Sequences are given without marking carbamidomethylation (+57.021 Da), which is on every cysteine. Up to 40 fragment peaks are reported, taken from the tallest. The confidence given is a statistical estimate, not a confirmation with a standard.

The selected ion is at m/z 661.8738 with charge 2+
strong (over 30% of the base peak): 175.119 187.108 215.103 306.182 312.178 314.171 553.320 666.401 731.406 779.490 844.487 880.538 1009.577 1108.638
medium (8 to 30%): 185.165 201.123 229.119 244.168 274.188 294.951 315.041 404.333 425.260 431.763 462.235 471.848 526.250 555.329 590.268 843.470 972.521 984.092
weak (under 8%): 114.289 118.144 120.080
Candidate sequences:
  DVVETLLQLHR (prob. 0.99)
Modifications: none | Theoretical neutral mass: 1321.7354 Da | Mass error: -1.8 ppm | Share of listed intensity explained: 66% | Bond coverage: 9 of 10 | Source protein: Protein FAN (NSMAF, Q92636) | Position in protein: 145-155 | Measured neutral mass: 1321.733 Da | Order taken from the database: D1-V2
Interpreted peaks: b_2+ at 215.103 | y_8+ at 1009.577 | y_7+ at 880.538 | a_2+ at 187.108 | y_6+ at 779.490 | y_5+ at 666.401 | y_4+ at 553.320 | y_1+ at 175.119 | y_9+ at 1108.638 | y_2+ at 312.178 | b_3+ at 314.171 | internal VE at 229.119 | y_3+ at 425.260 | internal VE-CO at 201.123 | y_7-H2O++ at 431.763 | b_5-H2O+ at 526.250

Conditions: Sample organism: Homo sapiens. Acquired with HCD fragmentation.